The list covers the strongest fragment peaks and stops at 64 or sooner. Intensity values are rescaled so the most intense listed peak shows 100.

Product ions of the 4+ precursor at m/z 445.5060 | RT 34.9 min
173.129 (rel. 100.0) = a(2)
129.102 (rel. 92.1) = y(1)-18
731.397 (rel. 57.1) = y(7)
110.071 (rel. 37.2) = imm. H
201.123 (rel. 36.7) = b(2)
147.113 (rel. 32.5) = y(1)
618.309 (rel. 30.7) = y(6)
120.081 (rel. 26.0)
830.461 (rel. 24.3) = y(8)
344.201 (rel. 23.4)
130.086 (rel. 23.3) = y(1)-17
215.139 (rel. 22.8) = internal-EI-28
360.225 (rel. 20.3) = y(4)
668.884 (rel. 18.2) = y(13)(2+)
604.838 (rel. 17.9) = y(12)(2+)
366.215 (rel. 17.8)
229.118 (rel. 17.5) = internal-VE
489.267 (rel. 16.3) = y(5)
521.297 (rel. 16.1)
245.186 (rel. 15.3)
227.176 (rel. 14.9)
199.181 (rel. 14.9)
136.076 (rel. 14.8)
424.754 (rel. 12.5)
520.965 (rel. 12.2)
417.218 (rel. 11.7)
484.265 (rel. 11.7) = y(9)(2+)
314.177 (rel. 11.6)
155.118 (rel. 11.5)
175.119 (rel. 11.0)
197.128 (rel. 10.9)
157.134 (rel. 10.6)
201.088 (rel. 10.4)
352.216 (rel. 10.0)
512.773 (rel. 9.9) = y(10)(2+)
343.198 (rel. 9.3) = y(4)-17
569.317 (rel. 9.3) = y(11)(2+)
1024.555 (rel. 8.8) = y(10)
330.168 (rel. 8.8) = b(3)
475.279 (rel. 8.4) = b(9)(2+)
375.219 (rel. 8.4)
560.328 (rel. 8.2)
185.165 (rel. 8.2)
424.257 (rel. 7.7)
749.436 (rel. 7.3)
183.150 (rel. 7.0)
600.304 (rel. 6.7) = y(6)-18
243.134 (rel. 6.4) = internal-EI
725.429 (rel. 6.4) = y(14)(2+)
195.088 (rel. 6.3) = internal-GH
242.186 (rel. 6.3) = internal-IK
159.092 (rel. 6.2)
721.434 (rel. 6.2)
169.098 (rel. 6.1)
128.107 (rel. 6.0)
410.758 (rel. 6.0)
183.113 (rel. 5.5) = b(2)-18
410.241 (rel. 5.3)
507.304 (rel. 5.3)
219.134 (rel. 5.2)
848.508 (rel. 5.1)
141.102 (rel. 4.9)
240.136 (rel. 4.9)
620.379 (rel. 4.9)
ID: TVEIKAIGHVIEEGGVK
Confidence in the match: 0.99
Elemental formula: C79H135N21O25
Backbone bonds with an ion: 13 of 16
Observed mass: 1777.995 Da
Residues the ladder does not order: T1-V2, G14-V16

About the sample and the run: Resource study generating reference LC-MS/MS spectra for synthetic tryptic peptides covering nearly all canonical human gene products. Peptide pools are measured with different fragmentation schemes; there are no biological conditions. Conditions of this sample: run type: standard. Method used for fragmentation: HCD. Origin: chemical peptide synthesis.